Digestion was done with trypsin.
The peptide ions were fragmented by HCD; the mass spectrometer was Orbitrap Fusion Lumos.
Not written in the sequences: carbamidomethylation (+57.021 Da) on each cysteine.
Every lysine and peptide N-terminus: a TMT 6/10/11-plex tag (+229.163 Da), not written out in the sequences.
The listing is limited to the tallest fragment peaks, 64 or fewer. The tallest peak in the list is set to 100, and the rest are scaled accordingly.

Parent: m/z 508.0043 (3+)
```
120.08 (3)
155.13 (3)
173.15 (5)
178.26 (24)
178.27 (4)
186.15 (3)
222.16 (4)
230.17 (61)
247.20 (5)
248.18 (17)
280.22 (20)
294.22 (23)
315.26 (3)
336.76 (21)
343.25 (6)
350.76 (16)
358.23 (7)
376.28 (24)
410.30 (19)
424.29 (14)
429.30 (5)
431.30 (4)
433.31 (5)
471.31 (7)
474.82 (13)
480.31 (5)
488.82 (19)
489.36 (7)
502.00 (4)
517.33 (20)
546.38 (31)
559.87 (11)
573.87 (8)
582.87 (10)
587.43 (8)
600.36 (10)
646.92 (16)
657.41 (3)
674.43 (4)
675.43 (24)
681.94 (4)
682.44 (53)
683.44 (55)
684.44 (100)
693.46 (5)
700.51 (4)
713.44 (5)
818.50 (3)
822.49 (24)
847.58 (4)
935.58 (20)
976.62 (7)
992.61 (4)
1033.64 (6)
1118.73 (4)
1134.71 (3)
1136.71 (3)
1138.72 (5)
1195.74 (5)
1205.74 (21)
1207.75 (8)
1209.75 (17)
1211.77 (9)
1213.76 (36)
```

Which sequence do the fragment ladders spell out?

Precursor m/z 508.0043, charge 3+, neutral mass 1520.991 Da.

Here is the y series, read from the C-terminus and starting from water plus a proton (19.018):
y1 376.28: +357.26 = K(+229.16)
y2 489.36: +113.08 = L/I
y3 546.38: +57.02 = G
y4 675.43: +129.05 = E
y5 822.49: +147.06 = F
y6 935.58: +113.09 = L/I
Step from the final y ion to the whole peptide (MH+): 586.42 = K(+229.16) with the terminal +229.16

b-ion series, N-terminus onward, starting at 1.007 (a proton):
b1 587.43: +586.42 = K(+229.16) with the terminal +229.16
b2 700.51: +113.08 = L/I
b3 847.58: +147.07 = F
b4 976.62: +129.04 = E
b5 1033.64: +57.02 = G
How far from the last b ion to MH+ minus water? 470.35 = a gap (could be K(+229.16) + L/I, in either order)

The matching sequence is KLFEGLK, which has a calculated mass of 1520.990 Da. The masses do not tell L from I, so that choice is not read from the ladders.

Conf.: 0.95
Labelled peaks: {"120.08": "imm. F", "230.17": "cleaved tag", "294.22": "b1 2+", "350.76": "b2 2+", "376.28": "y1", "424.29": "b3 2+", "488.82": "b4 2+", "489.36": "y2", "502.00": "prec-H2O 3+", "517.33": "b5 2+", "546.38": "y3", "573.87": "b6 2+", "587.43": "b1", "657.41": "y4-H2O", "675.43": "y4", "700.51": "b2", "822.49": "y5", "847.58": "b3", "935.58": "y6", "976.62": "b4", "1033.64": "b5"}